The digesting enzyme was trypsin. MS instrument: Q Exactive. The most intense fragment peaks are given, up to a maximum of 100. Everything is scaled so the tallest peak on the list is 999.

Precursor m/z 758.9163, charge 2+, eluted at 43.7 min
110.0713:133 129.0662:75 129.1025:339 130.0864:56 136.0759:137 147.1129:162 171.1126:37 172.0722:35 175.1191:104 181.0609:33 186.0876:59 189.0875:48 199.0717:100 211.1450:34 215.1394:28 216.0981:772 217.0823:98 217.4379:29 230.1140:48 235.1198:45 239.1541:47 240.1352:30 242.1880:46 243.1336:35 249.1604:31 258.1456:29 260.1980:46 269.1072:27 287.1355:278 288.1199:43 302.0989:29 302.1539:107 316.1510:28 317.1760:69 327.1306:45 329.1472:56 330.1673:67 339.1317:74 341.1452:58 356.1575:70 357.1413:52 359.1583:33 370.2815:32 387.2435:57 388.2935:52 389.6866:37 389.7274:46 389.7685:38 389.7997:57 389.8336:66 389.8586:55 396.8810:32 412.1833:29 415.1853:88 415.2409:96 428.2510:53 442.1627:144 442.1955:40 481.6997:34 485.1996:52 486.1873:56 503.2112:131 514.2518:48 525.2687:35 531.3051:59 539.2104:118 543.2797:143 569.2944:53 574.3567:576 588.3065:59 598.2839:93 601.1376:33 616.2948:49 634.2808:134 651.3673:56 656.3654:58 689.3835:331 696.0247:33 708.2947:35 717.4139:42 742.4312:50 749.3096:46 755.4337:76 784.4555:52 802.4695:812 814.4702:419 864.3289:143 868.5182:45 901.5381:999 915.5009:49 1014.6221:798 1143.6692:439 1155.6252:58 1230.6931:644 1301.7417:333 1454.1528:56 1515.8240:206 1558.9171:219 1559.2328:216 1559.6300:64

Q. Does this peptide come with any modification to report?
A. No modification to report.

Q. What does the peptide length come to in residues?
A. Residue count: 14.

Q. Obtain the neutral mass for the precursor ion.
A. M = (m/z − 1.00728) × 2 = 1515.818 Da.

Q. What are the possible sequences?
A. TNASELVLDGEKLK
Posterior probability: 99%
Close rivals: n/a

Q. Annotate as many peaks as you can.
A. y1 +K at 147.1129, y2 +L at 260.1980, y3 +K at 388.2935, y5 +GE at 574.3567, y6 +D at 689.3835, y7 +L at 802.4695, y8 +V at 901.5381, y9 +L at 1014.6221, y10 +E at 1143.6692, y11 +S at 1230.6931, y12 +A at 1301.7417, y12^2 at 651.3673, b2 +TN at 216.0981, b3 +A at 287.1355, b5 +SE at 503.2112, b6 +L at 616.2948, y1-18 at 129.1025, y1-17 at 130.0864, y2-18 at 242.1880, y3-18 at 370.2815, y7-18 at 784.4555, b2-17 at 199.0717, b4-18 at 356.1575, b4-17 at 357.1413, b5-18 at 485.1996, b5-17 at 486.1873, b6-18 at 598.2839, int. NA at 186.0876, int. SE-28 at 189.0875, int. EL-28 at 215.1394, int. SE at 217.0823, int. EK-18 at 240.1352, int. EL at 243.1336, int. EK at 258.1456, int. ASE at 288.1199, int. DGE at 302.0989, int. SEL at 330.1673, int. LDGE at 415.1853, int. GEKL at 428.2510

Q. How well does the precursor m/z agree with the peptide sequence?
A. The m/z should be 758.9145 in theory, so the error is +2.4 ppm.